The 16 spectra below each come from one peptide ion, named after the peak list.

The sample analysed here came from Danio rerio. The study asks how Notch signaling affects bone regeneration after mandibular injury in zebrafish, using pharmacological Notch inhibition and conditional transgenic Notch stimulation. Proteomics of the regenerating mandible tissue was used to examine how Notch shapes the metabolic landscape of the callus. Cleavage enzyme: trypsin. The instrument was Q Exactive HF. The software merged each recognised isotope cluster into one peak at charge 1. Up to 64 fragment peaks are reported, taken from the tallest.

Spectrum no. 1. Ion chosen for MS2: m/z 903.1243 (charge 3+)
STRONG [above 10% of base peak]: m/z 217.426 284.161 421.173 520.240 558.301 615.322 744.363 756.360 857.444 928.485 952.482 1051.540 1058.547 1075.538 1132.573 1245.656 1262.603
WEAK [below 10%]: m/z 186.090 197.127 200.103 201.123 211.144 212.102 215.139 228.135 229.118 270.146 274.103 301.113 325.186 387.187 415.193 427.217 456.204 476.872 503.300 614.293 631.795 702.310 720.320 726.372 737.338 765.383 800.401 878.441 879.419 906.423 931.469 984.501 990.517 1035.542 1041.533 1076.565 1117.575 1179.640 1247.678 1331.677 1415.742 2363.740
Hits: {"SADFVAESIGTDVGILGFAIEGPSQAR": "secure, 99%"}
Mods: none
Formula: C119H187N31O41
Monoisotopic mass: 2706.3501 Da
Precursor mass error: +0.4 ppm
Intensity explained: 58%
Protein match: Filamin-B isoform X1 (flnba, A0AC58GU10)
Measured neutral mass: 2706.351 Da
Peak assignments: y6+ = 615.322; y11+ = 1132.573; y8+ = 857.444; y7+ = 744.363; y9+ = 928.485; y12+ = 1245.656; y5+ = 558.301; b5+ = 520.240; b4+ = 421.173; int SI = 201.123; b3+ = 274.103; b7-H2O+ = 702.310; b7+ = 720.320; int VAES = 387.187; int QA = 200.103

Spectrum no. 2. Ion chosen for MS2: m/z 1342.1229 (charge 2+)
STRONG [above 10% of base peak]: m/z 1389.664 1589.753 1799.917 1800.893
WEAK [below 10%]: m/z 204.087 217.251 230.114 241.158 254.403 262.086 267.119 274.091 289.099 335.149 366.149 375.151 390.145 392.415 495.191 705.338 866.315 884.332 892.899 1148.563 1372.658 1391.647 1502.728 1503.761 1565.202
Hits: {"YMAETC(+57.02)QPLSLPGSMQALQELC(+57.02)R": "probable, 90%"}
Mods: carbamidomethylation on C6 and carbamidomethylation on C22
Formula: C112H183N31O37S4
Monoisotopic mass: 2682.2274 Da
Precursor mass error: +1.4 ppm
Intensity explained: 76%
Protein match: Troponin I type 2a (Skeletal, fast), tandem duplicate 1 isoform X1 (tnni2a.1, A0AC58IV62)
Measured neutral mass: 2682.231 Da
Peak assignments: y12+ = 1389.664; y16+ = 1799.917; y14+ = 1589.753; y13+ = 1502.728; b12+ = 1391.647; y5+ = 705.338; int TC(+57.02)Q = 390.145; int C(+57.02)Q = 289.099; y2+ = 335.149; y9+ = 1148.563; b7-H2O+ = 866.315; y12-NH3+ = 1372.658; b7+ = 884.332; a2+ = 267.119; b3+ = 366.149; int TC(+57.02) = 262.086; b4+ = 495.191

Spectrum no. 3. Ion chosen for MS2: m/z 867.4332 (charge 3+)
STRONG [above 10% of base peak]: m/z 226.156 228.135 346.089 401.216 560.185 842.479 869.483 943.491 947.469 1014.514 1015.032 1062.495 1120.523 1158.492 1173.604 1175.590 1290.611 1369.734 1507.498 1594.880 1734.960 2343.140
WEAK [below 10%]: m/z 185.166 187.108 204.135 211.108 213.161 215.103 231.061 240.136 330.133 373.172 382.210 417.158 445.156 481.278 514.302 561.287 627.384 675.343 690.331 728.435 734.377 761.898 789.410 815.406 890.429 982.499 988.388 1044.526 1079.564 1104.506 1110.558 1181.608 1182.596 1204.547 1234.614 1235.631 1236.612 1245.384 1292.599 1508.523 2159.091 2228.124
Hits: {"ASVDAEGNFDPKPVETTNTIIPER": "probable, 90%"}
Mods: none
Formula: C112H178N30O41
Monoisotopic mass: 2599.2766 Da
Precursor mass error: +0.5 ppm
Intensity explained: 27%
Protein match: Ryanodine receptor 1 (ryr1b, A0A8M6YTI2)
Measured neutral mass: 2599.278 Da
Peak assignments: y14+ = 1594.880; y12+ = 1369.734; y3+ = 401.216; y21+ = 2343.140; y7+ = 842.479; y18++ = 1014.514; y10+ = 1173.604; y4+ = 514.302; b3-H2O+ = 240.136; y20+ = 2228.124; y5+ = 627.384; b10-H2O+ = 988.388; y6+ = 728.435; b4+ = 373.172

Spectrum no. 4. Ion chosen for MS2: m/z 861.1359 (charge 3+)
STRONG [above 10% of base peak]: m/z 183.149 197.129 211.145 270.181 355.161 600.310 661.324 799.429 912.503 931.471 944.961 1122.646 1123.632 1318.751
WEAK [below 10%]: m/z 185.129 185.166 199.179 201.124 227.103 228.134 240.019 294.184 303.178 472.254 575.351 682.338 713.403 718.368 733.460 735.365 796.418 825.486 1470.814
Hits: {"GVILNVASASGMYPVPLLTLYSSTK": "probable, 90%"}
Mods: none
Formula: C118H193N27O35S
Monoisotopic mass: 2580.3873 Da
Precursor mass error: -0.6 ppm
Intensity explained: 57%
Protein match: Very-long-chain 3-oxoacyl-CoA reductase-B (hsd17b12b, Q6QA33)
Measured neutral mass: 2580.386 Da
Peak assignments: y10+ = 1122.646; y12+ = 1318.751; b10+ = 912.503; int PL = 211.145; y7+ = 799.429; b3+ = 270.181; int PV = 197.129; int PL-CO = 183.149; int LN = 228.134; int PVP = 294.184; b9+ = 825.486

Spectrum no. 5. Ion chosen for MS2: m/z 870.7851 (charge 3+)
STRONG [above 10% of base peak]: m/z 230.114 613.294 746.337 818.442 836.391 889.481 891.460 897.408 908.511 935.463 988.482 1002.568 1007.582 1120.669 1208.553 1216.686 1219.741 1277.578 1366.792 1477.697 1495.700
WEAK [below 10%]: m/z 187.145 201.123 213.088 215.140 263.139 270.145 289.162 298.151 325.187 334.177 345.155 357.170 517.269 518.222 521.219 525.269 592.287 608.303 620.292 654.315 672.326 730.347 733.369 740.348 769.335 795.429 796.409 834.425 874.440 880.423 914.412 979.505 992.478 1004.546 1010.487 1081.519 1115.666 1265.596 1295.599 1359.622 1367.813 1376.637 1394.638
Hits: {"DAGLNDHLVGSESVTLLAPLNEAFK": "secure, 99%"}
Mods: none
Formula: C115H184N30O39
Monoisotopic mass: 2609.3337 Da
Precursor mass error: -0.1 ppm
Intensity explained: 49%
Protein match: Transforming growth factor-beta-induced protein ig-h3 (tgfbi, Q7T1R2)
Measured neutral mass: 2609.333 Da
Peak assignments: y7+ = 818.442; y8+ = 889.481; b15-H2O+ = 1477.697; y9+ = 1002.568; b9+ = 935.463; b13-H2O+ = 1277.578; b15+ = 1495.700; b12+ = 1208.553; y11+ = 1216.686; b8+ = 836.391; b14-H2O+ = 1376.637; int PLNEA = 525.269; y5+ = 608.303; y19-NH3++ = 1004.546; b14+ = 1394.638; b13+ = 1295.599; int TL = 215.140; int TL-CO = 187.145; b10+ = 992.478; y10+ = 1115.666; int PLN = 325.187; int VT = 201.123; b4+ = 357.170

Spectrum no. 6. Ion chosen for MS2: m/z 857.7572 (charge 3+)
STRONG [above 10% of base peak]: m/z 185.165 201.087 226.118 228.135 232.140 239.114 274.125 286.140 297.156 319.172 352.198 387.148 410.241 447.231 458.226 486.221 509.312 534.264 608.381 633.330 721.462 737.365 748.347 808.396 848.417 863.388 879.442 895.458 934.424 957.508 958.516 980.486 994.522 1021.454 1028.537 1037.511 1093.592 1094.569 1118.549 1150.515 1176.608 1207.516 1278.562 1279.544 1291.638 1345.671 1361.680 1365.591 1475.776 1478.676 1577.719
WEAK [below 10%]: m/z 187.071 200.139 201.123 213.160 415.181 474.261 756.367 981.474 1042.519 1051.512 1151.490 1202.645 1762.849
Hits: {"AEEGVPQALVVISAGESADDVSQSGR": "secure, 99%"}
Mods: none
Formula: C106H175N31O43
Monoisotopic mass: 2570.2460 Da
Precursor mass error: +1.5 ppm
Intensity explained: 61%
Protein match: Uncharacterized protein col6a3 isoform X1 (col6a3, A0AC58GGD6)
Measured neutral mass: 2570.250 Da
Peak assignments: y12+ = 1207.516; y10+ = 1021.454; y5+ = 534.264; y14+ = 1365.591; y9+ = 934.424; y8+ = 863.388; b5+ = 486.221; int PQALV = 509.312; b10+ = 994.522; a5+ = 458.226; y6+ = 633.330; int PQALVV = 608.381; b2+ = 201.087; y4+ = 447.231; y13+ = 1278.562; int PQAL = 410.241; b9+ = 895.458; y15+ = 1478.676; int PQA = 297.156; b11+ = 1093.592; y3+ = 319.172; int PQ = 226.118; b4+ = 387.148; y2+ = 232.140; int LV-CO = 185.165; int EGV = 286.140; int EG = 187.071; int IS = 201.123; int EEGV = 415.181; int LV = 213.160

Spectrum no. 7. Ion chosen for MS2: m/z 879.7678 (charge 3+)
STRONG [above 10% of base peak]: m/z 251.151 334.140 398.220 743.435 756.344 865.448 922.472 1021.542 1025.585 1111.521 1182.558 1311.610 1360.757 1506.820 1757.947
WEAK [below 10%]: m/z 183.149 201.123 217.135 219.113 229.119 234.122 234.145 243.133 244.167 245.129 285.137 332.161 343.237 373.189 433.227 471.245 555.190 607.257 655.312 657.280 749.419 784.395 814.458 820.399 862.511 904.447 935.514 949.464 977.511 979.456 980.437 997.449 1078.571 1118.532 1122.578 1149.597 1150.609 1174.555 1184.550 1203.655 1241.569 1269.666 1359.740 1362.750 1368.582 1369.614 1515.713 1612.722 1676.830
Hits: {"VLHTVQALYPFSSGNDEELNFEK": "probable, 90%"}
Mods: none
Formula: C119H177N29O39
Monoisotopic mass: 2636.2758 Da
Precursor mass error: +2.2 ppm
Intensity explained: 10%
Protein match: SH2/SH3 adapter protein Nck1 isoform X1 (nck1b, A0AC58ITD1)
Measured neutral mass: 2636.282 Da
Peak assignments: b16++ = 865.448; b9+ = 1025.585; b4-H2O++ = 217.135; y14+ = 1612.722; b7+ = 749.419; y12+ = 1368.582; b8+ = 862.511; y17++ = 980.437

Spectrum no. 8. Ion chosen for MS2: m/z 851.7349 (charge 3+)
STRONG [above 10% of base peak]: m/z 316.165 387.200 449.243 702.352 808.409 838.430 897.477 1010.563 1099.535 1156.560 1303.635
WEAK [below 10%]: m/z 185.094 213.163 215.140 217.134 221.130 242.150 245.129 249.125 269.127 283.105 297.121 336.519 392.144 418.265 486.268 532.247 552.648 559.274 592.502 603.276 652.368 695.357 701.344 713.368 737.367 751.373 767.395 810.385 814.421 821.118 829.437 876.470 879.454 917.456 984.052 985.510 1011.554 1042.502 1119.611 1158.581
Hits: {"TDPFAAVFGNETFGGGFADFSSLAK": "secure, 99%"}
Mods: none
Formula: C118H165N27O37
Monoisotopic mass: 2552.1860 Da
Precursor mass error: -1.2 ppm
Intensity explained: 40%
Protein match: Epidermal growth factor receptor substrate 15 isoform X1 (eps15, A0ACD6B674)
Measured neutral mass: 2552.183 Da
Peak assignments: y8+ = 838.430; y12+ = 1156.560; y13+ = 1303.635; b7+ = 702.352; int PFA = 316.165; y11+ = 1099.535; int PFAA = 387.200; y7+ = 767.395; b6+ = 603.276; y4+ = 418.265; y10+ = 1042.502; int AAV = 242.150; int PFAAV = 486.268; y6+ = 652.368; y9+ = 985.510; b5+ = 532.247

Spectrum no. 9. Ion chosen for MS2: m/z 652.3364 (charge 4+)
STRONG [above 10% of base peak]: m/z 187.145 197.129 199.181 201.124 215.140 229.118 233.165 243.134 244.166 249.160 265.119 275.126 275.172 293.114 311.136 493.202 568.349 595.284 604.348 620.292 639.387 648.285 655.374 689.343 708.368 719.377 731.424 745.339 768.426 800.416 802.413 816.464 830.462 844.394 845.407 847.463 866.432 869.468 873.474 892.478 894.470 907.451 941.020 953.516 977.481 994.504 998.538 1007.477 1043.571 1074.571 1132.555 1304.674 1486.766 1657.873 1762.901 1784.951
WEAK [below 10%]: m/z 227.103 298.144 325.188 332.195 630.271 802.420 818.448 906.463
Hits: {"HHSGTGAPVYLYELQHPPSFLQK": "probable, 90%"}
Mods: none
Formula: C121H176N32O33
Monoisotopic mass: 2605.3078 Da
Precursor mass error: +3.3 ppm
Intensity explained: 25%
Protein match: Uncharacterized protein ces2b (ces2b, A0A8M9PZ17)
Measured neutral mass: 2605.316 Da
Peak assignments: b7+ = 648.285; y7+ = 816.464; y14+ = 1762.901; y12+ = 1486.766; b8+ = 745.339; b9+ = 844.394; y13++ = 800.416; y8+ = 953.516; a7+ = 620.292; b10+ = 1007.477; y2+ = 275.172; y5-H2O+ = 604.348; b2+ = 275.126; int GAPV = 325.188; b7-H2O+ = 630.271

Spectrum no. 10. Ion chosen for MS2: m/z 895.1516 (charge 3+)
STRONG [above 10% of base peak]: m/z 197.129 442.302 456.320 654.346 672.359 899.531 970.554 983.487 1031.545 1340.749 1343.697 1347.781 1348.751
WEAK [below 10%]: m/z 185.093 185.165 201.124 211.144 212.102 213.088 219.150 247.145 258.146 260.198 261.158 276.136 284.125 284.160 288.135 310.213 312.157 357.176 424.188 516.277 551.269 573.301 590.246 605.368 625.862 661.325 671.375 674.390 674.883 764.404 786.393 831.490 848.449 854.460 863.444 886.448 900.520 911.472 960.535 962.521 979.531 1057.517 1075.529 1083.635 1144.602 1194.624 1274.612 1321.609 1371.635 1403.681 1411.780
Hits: {"ETALSAVISAVETAPVIPAEEYPVVK": "probable, 90%"}
Mods: none
Formula: C122H199N27O40
Monoisotopic mass: 2682.4368 Da
Precursor mass error: -1.4 ppm
Intensity explained: 56%
Protein match: A kinase (PRKA) anchor protein 12a (akap12a, E7F983)
Measured neutral mass: 2682.433 Da
Peak assignments: y9+ = 1031.545; y12+ = 1340.749; int PV = 197.129; b7+ = 672.359; y4+ = 442.302; b7-H2O+ = 654.346; b14+ = 1343.697; y10+ = 1144.602; int LS = 201.124; b3-H2O+ = 284.125; y9++ = 516.277; int PVI = 310.213; b2-H2O+ = 213.088; y7+ = 863.444; int IP = 211.144; y5+ = 605.368; int SAV = 258.146; int PAEEY = 590.246; b9-H2O+ = 854.460; y13+ = 1411.780

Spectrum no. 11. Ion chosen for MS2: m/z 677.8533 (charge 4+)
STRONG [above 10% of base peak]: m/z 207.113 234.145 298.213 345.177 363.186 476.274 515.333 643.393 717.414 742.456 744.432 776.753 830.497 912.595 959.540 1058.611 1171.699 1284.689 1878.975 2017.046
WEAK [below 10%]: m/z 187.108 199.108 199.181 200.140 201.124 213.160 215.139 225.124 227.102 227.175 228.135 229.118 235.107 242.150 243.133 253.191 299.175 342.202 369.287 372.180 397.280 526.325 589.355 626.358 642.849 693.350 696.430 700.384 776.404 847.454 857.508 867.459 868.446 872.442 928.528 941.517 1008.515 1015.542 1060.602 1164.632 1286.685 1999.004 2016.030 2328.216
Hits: {"FSFPTIHAIWSHPESTQVQNILR": "probable, 90%"}
Mods: none
Formula: C125H186N34O34
Monoisotopic mass: 2707.3871 Da
Precursor mass error: -1.1 ppm
Intensity explained: 32%
Protein match: Geranylgeranyl pyrophosphate synthase (ggps1, A0A8M6Z9I5)
Measured neutral mass: 2707.384 Da
Peak assignments: y9+ = 1058.611; a2+ = 207.113; y16+ = 1878.975; y4+ = 515.333; y11+ = 1284.689; y5+ = 643.393; y6+ = 742.456; b2+ = 235.107; y11++ = 642.849; y20+++ = 776.404; y17++ = 1008.515; y17-NH3+ = 1999.004; y17+ = 2016.030; y5-NH3+ = 626.358; b6+ = 693.350

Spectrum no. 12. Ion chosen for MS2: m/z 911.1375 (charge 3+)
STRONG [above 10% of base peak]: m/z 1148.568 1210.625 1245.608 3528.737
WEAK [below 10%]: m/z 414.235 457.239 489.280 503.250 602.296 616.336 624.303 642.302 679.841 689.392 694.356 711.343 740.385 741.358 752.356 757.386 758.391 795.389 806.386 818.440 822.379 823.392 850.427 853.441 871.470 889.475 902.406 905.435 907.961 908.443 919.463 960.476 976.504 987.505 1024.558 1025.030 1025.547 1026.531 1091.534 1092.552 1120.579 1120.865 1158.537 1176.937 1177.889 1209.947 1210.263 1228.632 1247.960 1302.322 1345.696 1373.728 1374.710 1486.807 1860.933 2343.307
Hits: {"SNLVGMGVIPLEYLPGDSAESLGLSGR": "secure, 99%"}
Mods: none
Formula: C119H195N31O40S
Monoisotopic mass: 2730.3898 Da
Precursor mass error: +0.3 ppm
Intensity explained: 62%
Protein match: Cytoplasmic aconitate hydratase (aco1, F1QM42)
Measured neutral mass: 2730.391 Da
Peak assignments: y13+ = 1245.608; y12+ = 1148.568; b9+ = 871.470; b8+ = 758.391; y18+ = 1860.933; y7+ = 689.392; int PLEYL = 616.336; y5+ = 489.280; y10+ = 976.504; int PLEY = 503.250; b8-NH3+ = 741.358; y8+ = 818.440; b13+ = 1373.728; b6+ = 602.296; y9+ = 889.475; b14+ = 1486.807; y14++ = 679.841; y11+ = 1091.534; y19++ = 987.505; b7-NH3+ = 642.302; b4+ = 414.235; b8-H2O+ = 740.385

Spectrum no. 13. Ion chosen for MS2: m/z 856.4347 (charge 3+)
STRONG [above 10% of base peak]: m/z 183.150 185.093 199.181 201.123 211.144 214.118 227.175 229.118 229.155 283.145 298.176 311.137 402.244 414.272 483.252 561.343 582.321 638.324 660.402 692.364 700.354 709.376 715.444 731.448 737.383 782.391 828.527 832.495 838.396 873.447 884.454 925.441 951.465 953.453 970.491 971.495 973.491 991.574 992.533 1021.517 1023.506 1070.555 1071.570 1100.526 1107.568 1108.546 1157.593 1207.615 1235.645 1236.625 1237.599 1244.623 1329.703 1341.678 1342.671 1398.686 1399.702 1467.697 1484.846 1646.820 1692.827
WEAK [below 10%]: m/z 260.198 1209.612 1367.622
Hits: {"ILPISANVQYTMEDC(+57.02)TAVFPGLK": "probable, 90%"}
Mods: carbamidomethylation on C15
Formula: C115H183N27O35S2
Monoisotopic mass: 2566.2811 Da
Precursor mass error: +0.4 ppm
Intensity explained: 17%
Protein match: Apolipoprotein B-100 (apobb.2, A0A8M1RMK1)
Measured neutral mass: 2566.282 Da
Peak assignments: y4+ = 414.272; y5+ = 561.343; a2+ = 199.181; y10+ = 1107.568; y9+ = 992.533; b2+ = 227.175; y8+ = 832.495; y6+ = 660.402; y7+ = 731.448; y2+ = 260.198; y12+ = 1367.622

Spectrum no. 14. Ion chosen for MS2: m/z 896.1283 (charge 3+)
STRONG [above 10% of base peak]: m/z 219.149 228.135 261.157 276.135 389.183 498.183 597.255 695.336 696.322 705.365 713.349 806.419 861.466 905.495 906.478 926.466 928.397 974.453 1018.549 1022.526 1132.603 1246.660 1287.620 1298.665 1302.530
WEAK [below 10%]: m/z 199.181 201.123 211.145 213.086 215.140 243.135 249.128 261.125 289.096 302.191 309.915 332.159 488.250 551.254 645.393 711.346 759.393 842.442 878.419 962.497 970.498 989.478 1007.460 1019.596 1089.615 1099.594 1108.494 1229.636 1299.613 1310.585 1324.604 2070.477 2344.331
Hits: {"QPSSDVVVNIC(+57.02)GALNNLVTGSMLAAR": "probable, 90%"}
Mods: carbamidomethylation on C11
Formula: C112H192N34O38S2
Monoisotopic mass: 2685.3578 Da
Precursor mass error: +2.0 ppm
Intensity explained: 51%
Protein match: Plakophilin-3a isoform X1 (pkp3a, A0AC58IUL9)
Measured neutral mass: 2685.363 Da
Peak assignments: y8+ = 806.419; y9+ = 905.495; y12+ = 1246.660; y7+ = 705.365; int GSML = 389.183; y11+ = 1132.603; b5-NH3+ = 498.183; b7-NH3+ = 696.322; b6-NH3+ = 597.255; b9+ = 926.466; b10-NH3+ = 1022.526; int NI = 228.135; b7+ = 713.349; b7-H2O+ = 695.336; int VT = 201.123; b13-NH3+ = 1310.585; y12-NH3+ = 1229.636; int C(+57.02)GA = 289.096

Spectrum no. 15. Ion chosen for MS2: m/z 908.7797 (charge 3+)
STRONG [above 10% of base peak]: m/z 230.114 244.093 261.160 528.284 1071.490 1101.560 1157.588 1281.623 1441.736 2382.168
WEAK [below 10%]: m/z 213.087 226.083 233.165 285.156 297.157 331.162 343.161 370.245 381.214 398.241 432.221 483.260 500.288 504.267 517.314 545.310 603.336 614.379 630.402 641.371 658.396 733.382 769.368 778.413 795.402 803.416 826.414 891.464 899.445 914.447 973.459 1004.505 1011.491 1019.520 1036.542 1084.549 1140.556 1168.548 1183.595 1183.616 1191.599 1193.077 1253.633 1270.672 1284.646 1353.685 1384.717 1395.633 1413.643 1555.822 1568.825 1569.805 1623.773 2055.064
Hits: {"ENVPDDFRPATGNPLPPQIFNEEK": "probable, 90%"}
Mods: none
Formula: C121H182N32O40
Monoisotopic mass: 2723.3191 Da
Precursor mass error: -0.7 ppm
Intensity explained: 33%
Protein match: SH3 domain-binding glutamic acid-rich-like protein (sh3bgrl, Q7T2A8)
Measured neutral mass: 2723.317 Da
Peak assignments: y9+ = 1101.560; int ATG = 230.114; y21+ = 2382.168; b2+ = 244.093; y21++ = 1191.599; b13-H2O+ = 1395.633; b13+ = 1413.643; y8+ = 1004.505; b2-H2O+ = 226.083; b15+ = 1623.773; y18-NH3++ = 1019.520; b3+ = 343.161; y18+ = 2055.064

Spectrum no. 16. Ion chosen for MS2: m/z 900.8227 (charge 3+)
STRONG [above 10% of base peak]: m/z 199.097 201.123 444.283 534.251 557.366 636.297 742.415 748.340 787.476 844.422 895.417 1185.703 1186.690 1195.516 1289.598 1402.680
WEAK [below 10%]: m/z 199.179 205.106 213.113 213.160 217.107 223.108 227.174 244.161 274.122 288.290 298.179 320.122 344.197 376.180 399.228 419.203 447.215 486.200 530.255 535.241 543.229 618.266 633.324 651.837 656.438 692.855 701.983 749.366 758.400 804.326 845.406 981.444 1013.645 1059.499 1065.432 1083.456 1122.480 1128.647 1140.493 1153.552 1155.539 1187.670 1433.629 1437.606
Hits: {"TPEEIRDAFTELLGDIIMVIPSIK": "probable, 90%"}
Mods: none
Formula: C122H202N28O38S
Monoisotopic mass: 2699.4456 Da
Precursor mass error: +0.3 ppm
Intensity explained: 59%
Protein match: Carboxylic ester hydrolase (ces3, Q1LUZ9)
Measured neutral mass: 2699.446 Da
Peak assignments: y4+ = 444.283; b11+ = 1289.598; b12+ = 1402.680; y11+ = 1185.703; y7+ = 787.476; b15++ = 844.422; b11-H2O++ = 636.297; b8-NH3+ = 895.417; int SI = 201.123; y5+ = 557.366; y10+ = 1128.647; b9+ = 1059.499; y9+ = 1013.645; b13++ = 758.400; y6+ = 656.438; int LL = 227.174; b9++ = 530.255; int LL-CO = 199.179; int VI = 213.160; int IPS = 298.179